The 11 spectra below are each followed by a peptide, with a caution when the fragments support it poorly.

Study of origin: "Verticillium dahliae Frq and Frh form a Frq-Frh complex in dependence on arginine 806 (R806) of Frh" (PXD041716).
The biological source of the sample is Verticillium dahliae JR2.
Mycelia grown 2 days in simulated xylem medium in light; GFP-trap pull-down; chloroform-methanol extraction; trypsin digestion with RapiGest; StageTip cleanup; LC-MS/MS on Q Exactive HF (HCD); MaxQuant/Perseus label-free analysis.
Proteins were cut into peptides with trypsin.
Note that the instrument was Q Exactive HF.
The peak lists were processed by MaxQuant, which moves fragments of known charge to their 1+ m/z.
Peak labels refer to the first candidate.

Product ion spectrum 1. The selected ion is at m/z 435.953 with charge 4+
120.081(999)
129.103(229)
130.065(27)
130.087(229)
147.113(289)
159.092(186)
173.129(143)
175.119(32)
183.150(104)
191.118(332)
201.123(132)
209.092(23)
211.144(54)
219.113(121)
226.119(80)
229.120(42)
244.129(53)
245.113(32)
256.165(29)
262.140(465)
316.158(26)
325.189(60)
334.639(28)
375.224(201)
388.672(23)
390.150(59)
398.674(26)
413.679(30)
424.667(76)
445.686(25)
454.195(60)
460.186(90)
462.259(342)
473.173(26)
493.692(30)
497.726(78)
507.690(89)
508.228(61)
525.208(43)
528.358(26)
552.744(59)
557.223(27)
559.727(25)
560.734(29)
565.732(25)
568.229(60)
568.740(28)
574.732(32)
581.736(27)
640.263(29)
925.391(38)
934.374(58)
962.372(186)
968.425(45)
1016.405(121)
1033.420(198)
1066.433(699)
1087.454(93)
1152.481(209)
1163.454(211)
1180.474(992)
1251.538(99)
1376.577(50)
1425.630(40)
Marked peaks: imm F = 120.081, y1-H2O = 129.103, y1-NH3 = 130.087, y1 = 147.113, imm W = 159.092, internal SL-CO = 173.129, internal PL-CO = 183.150, a2 = 191.118, internal SL = 201.123, internal PL = 211.144, b2 = 219.113, internal LD = 229.120, y2-H2O = 244.129, y2-NH3 = 245.113, y2 = 262.140, internal PLN = 325.189, y3 = 375.224, y8-H2O 2+ = 454.195, y4 = 462.259, y8 = 925.391, b9 = 1066.433, a10 = 1152.481, b10-NH3 = 1163.454, b10 = 1180.474, y12 = 1425.630
Best match: FAPLNSWPDNVSLDK with a calcium ion in place of two protons (+37.947 Da); the site is not settled [90%]
Taxon: Verticillium dahliae

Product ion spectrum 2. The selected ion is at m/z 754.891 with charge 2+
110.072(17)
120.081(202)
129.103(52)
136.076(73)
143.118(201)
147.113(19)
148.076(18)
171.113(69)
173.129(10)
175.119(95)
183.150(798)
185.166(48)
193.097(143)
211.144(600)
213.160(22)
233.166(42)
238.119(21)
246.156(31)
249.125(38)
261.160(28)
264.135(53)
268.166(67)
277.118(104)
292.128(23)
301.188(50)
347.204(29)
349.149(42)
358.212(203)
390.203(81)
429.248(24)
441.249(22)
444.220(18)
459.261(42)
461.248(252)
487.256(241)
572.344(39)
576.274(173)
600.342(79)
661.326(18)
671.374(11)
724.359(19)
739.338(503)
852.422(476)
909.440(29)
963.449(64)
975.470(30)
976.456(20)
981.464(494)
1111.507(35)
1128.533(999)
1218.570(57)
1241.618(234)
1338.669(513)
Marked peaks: imm F = 120.081, imm Y = 136.076, a2 = 143.118, b2 = 171.113, y1 = 175.119, internal PL-CO = 183.150, internal PL = 211.144, internal LF-CO = 233.166, y2 = 246.156, internal FE-CO = 249.125, internal LF = 261.160, b3 = 268.166, internal FE = 277.118, y3 = 347.204, internal PLF = 358.212, internal LFE = 390.203, y4-NH3 = 444.220, y4 = 461.248, internal PLFE = 487.256, y5 = 576.274, internal PLFEL = 600.342, y11-NH3 2+ = 661.326, y6 = 739.338, y7 = 852.422, y8-H2O = 963.449, y8 = 981.464, y9-NH3 = 1111.507, y9 = 1128.533, y10 = 1241.618, y11 = 1338.669
Best match: AVPLFELYDNTAR [99%]
Mods: none; Intensity explained: 89%; Taxon: Verticillium dahliae

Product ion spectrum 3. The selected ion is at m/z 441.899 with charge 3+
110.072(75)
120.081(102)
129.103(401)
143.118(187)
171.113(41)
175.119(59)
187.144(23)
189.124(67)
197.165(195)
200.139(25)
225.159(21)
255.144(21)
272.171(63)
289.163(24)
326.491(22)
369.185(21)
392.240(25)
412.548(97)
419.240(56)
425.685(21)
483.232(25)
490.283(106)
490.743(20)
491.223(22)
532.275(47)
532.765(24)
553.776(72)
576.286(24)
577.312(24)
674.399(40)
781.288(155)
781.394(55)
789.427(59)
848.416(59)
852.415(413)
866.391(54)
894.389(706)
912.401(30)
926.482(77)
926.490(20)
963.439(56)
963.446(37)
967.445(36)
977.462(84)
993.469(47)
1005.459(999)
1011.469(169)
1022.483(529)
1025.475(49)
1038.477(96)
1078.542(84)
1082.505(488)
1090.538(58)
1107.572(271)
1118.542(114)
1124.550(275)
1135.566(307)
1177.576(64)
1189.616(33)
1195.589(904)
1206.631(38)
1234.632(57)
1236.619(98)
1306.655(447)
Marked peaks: y2-H2O = 171.113, y2 = 189.124, b2-NH3 = 225.159, y9 = 852.415, y10-H2O = 963.446, b10-NH3 = 1005.459, b10 = 1022.483, y11 = 1082.505, a11 = 1107.572, b11-NH3 = 1118.542, b11 = 1135.566, y12-H2O = 1177.576, y12 = 1195.589, b12 = 1234.632
Best match: KITEAGGVVELVA + a calcium ion in place of two protons (+37.947 Da) (site open) [90%]
Taxon: Verticillium dahliae

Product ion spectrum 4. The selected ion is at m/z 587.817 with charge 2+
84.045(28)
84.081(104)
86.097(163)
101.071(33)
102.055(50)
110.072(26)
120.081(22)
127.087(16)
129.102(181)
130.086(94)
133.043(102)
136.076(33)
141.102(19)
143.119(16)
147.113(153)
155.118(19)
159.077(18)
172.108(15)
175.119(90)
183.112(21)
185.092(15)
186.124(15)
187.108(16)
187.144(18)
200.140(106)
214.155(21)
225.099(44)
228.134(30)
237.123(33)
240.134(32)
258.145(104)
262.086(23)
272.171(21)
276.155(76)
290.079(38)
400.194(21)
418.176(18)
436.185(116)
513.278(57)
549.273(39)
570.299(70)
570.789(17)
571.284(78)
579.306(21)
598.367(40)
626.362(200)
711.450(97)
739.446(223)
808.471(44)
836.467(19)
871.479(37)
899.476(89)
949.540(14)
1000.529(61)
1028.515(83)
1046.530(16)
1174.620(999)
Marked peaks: imm E-H2O = 84.045, imm K-NH3 = 84.081, imm L/I = 86.097, imm E = 102.055, y1-H2O = 129.102, y1-NH3 = 130.086, imm C(cam) = 133.043, y1 = 147.113, y2-H2O = 258.145, y2 = 276.155, b3 = 400.194, y3-H2O = 418.176, y3 = 436.185, b4 = 513.278, y4 = 549.273, prec-NH3 2+ = 579.306, a5 = 598.367, b5 = 626.362, a6 = 711.450, b6 = 739.446, a7 = 871.479, b7 = 899.476, a8 = 1000.529, b8 = 1028.515, prec = 1174.620
Best match: [Carbamidomethyl]-RGELLLC[Carbamidomethyl]EK [40%]; else RGE[Carbamidomethyl]LLLC[Carbamidomethyl]EK [20%]; else none of these [40%]

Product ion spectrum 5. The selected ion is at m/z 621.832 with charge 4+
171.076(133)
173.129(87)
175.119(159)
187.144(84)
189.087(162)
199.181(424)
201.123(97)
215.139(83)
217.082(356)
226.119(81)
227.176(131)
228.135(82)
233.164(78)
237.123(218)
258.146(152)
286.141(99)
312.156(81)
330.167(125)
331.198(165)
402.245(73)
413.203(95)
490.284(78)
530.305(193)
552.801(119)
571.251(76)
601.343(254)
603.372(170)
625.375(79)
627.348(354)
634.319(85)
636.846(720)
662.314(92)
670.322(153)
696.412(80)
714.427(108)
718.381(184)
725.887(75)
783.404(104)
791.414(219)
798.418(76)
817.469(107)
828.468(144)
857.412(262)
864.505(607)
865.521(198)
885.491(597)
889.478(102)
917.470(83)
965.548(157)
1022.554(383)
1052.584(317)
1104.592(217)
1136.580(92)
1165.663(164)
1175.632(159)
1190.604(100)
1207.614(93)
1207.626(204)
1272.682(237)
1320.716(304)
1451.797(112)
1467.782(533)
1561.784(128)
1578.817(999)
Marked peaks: y1 = 175.119, y3 = 402.245, y4 = 530.305, y5 = 601.343, b6 = 627.348, y6 = 714.427, y13-NH3 2+ = 725.887, b14-H2O 2+ = 791.414, y14 2+ = 798.418, y7 = 828.468, y8 = 885.491, b8 = 889.478, y9 = 1022.554, y11-NH3 = 1190.604, y11 = 1207.626, y12 = 1320.716, y13 = 1467.782, y14-NH3 = 1578.817
Best match: [Carbamidomethyl]-VKVDGAYVQFLANHGNLAQNIR [65%]; else none of these [35%]

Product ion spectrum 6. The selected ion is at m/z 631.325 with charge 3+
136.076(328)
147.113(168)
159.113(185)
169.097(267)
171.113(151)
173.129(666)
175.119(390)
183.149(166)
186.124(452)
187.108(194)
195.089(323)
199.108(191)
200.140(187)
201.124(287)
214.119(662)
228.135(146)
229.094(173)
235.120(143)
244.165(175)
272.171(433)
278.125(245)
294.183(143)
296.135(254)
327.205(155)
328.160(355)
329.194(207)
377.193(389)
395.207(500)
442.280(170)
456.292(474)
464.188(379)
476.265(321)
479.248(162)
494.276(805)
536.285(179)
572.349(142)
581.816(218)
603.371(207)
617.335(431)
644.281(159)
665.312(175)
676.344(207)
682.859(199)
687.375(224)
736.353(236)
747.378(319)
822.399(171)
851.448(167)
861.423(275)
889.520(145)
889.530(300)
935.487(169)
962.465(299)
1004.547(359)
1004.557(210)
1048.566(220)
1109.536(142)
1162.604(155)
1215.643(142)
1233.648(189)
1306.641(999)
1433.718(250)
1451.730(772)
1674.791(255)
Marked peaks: y1 = 175.119, a2 = 186.124, b2 = 214.119, b3 = 328.160, y4 = 456.292, y9-NH3 2+ = 494.276, y11 2+ = 581.816, y5 = 603.371, y12 2+ = 617.335, y13 2+ = 682.859, y8 = 889.530, y9 = 1004.557, y11 = 1162.604, y12-H2O = 1215.643, y12 = 1233.648, y14-H2O = 1433.718, y14 = 1451.730
Best match: VNNLSMAGTN[Deamidated]GTKFPAIR [98%]
Mods: deamidation on N10; Intensity explained: 34%; Taxon: Verticillium dahliae

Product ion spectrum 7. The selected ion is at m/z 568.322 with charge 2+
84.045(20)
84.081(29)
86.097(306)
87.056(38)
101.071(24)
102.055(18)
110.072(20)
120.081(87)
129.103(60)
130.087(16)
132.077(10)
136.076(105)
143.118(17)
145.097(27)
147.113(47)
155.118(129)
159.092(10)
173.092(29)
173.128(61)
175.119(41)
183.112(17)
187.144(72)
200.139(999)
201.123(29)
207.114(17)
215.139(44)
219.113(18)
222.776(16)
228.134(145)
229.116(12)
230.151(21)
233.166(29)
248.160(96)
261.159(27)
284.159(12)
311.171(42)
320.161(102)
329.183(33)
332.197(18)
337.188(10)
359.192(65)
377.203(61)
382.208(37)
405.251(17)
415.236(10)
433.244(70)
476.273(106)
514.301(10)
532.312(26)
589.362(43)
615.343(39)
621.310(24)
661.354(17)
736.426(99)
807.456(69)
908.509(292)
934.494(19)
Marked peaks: imm E-H2O = 84.045, imm K-NH3 = 84.081, imm L/I = 86.097, a1 = 87.056, imm E = 102.055, imm F = 120.081, y1-H2O = 129.103, y1-NH3 = 130.087, internal TA-CO = 145.097, y1 = 147.113, internal TA = 173.092, internal IT-CO = 187.144, a2 = 200.139, internal IT = 215.139, internal AF = 219.113, b2 = 228.134, y2-H2O = 230.151, internal FI-CO = 233.166, y2 = 248.160, internal FI = 261.159, b3-H2O = 311.171, internal TAF = 320.161, b3 = 329.183, internal AFI = 332.197, y3-H2O = 359.192, y3 = 377.203, b4-H2O = 382.208, internal ITAF = 433.244, y4 = 476.273, y5 = 589.362, y6 = 736.426, y7 = 807.456, y8 = 908.509
Best match: [Carbamidomethyl]-GITAFIVETK [70%]; else none of these [30%]

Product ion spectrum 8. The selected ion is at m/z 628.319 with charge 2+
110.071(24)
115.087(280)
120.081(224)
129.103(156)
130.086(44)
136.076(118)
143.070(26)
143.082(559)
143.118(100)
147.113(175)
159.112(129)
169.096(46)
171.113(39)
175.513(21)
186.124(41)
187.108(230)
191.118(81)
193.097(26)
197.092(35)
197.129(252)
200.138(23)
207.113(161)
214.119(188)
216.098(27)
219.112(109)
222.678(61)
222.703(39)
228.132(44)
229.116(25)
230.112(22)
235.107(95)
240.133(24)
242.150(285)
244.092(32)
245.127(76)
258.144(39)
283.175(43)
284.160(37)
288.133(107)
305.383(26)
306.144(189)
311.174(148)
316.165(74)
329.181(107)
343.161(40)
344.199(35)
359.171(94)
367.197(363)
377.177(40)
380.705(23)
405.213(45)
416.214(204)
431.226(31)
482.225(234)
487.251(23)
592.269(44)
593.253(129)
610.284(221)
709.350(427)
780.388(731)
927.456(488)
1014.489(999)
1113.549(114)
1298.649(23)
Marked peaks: a2 = 115.087, imm F = 120.081, y1-H2O = 129.103, y1-NH3 = 130.086, imm Y = 136.076, b2 = 143.082, internal AV-CO = 143.118, y1 = 147.113, internal VS-CO = 159.112, internal VS-H2O = 169.096, internal AV = 171.113, internal VS = 187.108, internal FA-CO = 191.118, internal VQ-CO = 200.138, internal SF-CO = 207.113, internal QN[Deamidated]-CO = 216.098, internal FA = 219.112, internal VQ = 228.132, internal SF = 235.107, internal AVS-H2O = 240.133, b3 = 242.150, internal QN[Deamidated] = 244.092, internal AVS = 258.144, internal SFA-H2O = 288.133, internal SFA = 306.144, b4-H2O = 311.174, b4 = 329.181, internal VQN[Deamidated] = 343.161, y3 = 367.197, internal AVSF = 405.213, y4 = 482.225, y5-NH3 = 593.253, y5 = 610.284, y6 = 709.350, y7 = 780.388, y8 = 927.456, y9 = 1014.489, y10 = 1113.549
Best match: AAVSFAVQN[Deamidated]GYK [99%]
Mods: deamidation on N9; Intensity explained: 83%; Taxon: Verticillium dahliae

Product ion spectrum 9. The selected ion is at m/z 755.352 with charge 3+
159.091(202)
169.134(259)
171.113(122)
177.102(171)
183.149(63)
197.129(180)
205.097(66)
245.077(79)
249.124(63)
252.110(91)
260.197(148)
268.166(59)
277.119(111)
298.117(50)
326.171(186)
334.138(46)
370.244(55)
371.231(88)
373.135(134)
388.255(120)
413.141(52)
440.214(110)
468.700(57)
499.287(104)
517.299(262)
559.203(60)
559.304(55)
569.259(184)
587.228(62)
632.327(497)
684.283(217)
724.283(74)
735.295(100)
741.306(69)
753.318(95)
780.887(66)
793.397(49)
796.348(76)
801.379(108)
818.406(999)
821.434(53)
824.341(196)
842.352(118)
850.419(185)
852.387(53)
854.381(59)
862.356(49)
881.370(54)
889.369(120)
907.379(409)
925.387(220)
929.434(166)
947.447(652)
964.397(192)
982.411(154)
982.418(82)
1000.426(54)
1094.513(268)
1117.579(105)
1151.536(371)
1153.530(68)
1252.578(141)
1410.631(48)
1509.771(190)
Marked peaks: imm W = 159.091, internal VP-CO = 169.134, b2 = 171.113, internal GF-CO = 177.102, internal VP = 197.129, internal GF = 205.097, internal ED = 245.077, internal FE-CO = 249.124, y2 = 260.197, b3 = 268.166, internal FE = 277.119, internal PVE = 326.171, internal GFE = 334.138, y3-H2O = 370.244, y3-NH3 = 371.231, internal ENE = 373.135, y3 = 388.255, internal PVEN = 440.214, y4-H2O = 499.287, y4 = 517.299, internal PVENE = 569.259, y5 = 632.327, internal PVENED = 684.283, y6-NH3 = 801.379, y6 = 818.406, b8 = 854.381, y7-H2O = 929.434, y7 = 947.447, y8 = 1094.513, y9 = 1151.536, y10 = 1252.578
Best match: AVPVENEDGTTGFEWDEQLK [99%]
Mods: none; Intensity explained: 65%; Taxon: Verticillium dahliae

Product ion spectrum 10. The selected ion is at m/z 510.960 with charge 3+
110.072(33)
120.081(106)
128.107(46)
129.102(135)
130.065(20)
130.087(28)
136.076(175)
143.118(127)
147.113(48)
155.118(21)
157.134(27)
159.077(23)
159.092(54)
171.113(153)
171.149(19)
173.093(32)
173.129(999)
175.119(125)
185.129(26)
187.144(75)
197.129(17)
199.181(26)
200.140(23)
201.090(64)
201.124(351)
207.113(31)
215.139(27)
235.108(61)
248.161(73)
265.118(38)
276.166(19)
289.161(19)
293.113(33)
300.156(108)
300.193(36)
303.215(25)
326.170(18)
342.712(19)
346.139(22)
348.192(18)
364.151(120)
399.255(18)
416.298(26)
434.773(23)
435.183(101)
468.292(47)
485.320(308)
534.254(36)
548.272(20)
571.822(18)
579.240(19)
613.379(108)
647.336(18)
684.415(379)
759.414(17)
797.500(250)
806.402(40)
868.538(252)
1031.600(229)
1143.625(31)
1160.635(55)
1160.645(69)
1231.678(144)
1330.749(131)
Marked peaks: none
Best match: no confident match

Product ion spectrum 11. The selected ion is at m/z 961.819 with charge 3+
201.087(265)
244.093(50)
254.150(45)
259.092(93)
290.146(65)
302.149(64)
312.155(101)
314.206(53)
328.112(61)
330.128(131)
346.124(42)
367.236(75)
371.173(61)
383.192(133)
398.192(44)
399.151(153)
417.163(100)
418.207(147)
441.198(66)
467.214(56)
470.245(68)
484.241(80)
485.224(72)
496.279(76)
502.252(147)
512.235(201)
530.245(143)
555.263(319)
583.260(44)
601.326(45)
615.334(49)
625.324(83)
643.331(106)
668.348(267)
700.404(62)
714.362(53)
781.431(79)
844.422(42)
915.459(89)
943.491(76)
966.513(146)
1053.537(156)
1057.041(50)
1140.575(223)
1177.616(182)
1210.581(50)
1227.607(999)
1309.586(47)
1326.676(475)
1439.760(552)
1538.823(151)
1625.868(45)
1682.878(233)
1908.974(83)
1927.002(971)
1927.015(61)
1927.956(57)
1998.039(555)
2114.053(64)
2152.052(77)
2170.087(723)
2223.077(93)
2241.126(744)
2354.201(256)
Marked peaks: b2 = 201.087, internal QD = 244.093, internal EE = 259.092, y2 = 290.146, internal PFG = 302.149, internal SLL = 314.206, internal EES-H2O = 328.112, b3 = 330.128, internal EES = 346.124, b4-H2O = 399.151, b4 = 417.163, y3 = 418.207, a5 = 502.252, b5-H2O = 512.235, b5 = 530.245, y4 = 555.263, a6 = 615.334, b6-H2O = 625.324, b6 = 643.331, y5 = 668.348, b7 = 714.362, y6 = 781.431, y8 = 966.513, y9 = 1053.537, y20 2+ = 1057.041, y10 = 1140.575, y23 2+ = 1177.616, y11-NH3 = 1210.581, y11 = 1227.607, y12 = 1326.676, y13 = 1439.760, y14 = 1538.823, y15 = 1625.868, y16 = 1682.878, y18 = 1927.002, y19 = 1998.039, y21 = 2170.087, y22 = 2241.126, y23 = 2354.201
Best match: AEESLLAGDAPFGSVLVSSSGQILHQDR [99%]
Mods: none; Intensity explained: 84%; Taxon: Verticillium dahliae